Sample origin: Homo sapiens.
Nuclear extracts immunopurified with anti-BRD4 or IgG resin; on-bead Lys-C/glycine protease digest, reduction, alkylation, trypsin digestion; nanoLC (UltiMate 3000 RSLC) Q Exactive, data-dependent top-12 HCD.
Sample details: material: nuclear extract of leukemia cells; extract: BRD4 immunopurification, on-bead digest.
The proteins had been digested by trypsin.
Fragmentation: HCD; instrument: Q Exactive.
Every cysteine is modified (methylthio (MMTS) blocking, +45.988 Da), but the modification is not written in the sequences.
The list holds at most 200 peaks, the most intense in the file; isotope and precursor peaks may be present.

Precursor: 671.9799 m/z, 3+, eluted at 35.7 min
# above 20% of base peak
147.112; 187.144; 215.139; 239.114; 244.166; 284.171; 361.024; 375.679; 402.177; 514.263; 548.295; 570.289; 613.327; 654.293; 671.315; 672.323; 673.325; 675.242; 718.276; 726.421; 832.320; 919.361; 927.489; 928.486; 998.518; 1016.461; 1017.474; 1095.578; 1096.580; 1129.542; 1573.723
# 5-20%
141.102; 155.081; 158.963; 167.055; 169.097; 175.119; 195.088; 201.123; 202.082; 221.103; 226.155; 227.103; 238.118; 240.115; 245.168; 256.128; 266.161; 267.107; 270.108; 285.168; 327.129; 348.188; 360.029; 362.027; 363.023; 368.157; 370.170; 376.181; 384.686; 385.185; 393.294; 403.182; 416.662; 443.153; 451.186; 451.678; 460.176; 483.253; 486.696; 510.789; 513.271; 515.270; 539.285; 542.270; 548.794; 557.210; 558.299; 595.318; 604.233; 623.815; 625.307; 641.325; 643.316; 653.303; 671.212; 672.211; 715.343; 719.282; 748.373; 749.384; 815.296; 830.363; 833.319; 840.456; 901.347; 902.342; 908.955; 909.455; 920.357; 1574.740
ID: THYSDNNSPASNIVTEHK
Est. probability: 0.99
Theoretical neutral mass: 2012.9188 Da
Precursor error: -0.5 ppm
Explained intensity: 45%
Bond coverage: 14 of 17
Organism: Homo sapiens
Residues the ladder does not order: T1-H2, S4-D5, T15-E16
What each peak is: 141.102 is internal-PA-CO, 147.112 is y1, 169.097 is internal-PA, 201.123 is internal-VT, 202.082 is internal-NS, 221.103 is b2-H2O, 238.118 is internal-SPA-H2O, 239.114 is b2, 240.115 is b2 iso1, 256.128 is internal-SPA, 266.161 is y2-H2O, 267.107 is internal-EH, 284.171 is y2, 368.157 is internal-TEH, 370.170 is internal-NSPA, 402.177 is b3, 403.182 is b3 iso1, 416.662 is b7^2+, 460.176 is b8^2+, 483.253 is internal-PASNI, 514.263 is y4, 515.270 is y4 iso1, 539.285 is y10-H2O^2+, 548.295 is y10^2+, 548.794 is y10^2+ iso1, 595.318 is y5-H2O, 604.233 is b5, 613.327 is y5, 718.276 is b6, 719.282 is b6 iso1, 726.421 is y6, 815.296 is b7-NH3, 832.320 is b7, 833.319 is b7 iso1, 840.456 is y7, 901.347 is b8-H2O, 919.361 is b8, 920.357 is b8 iso1, 927.489 is y8, 928.486 is y8 iso1, 998.518 is y9, 1095.578 is y10, 1096.580 is y10 iso1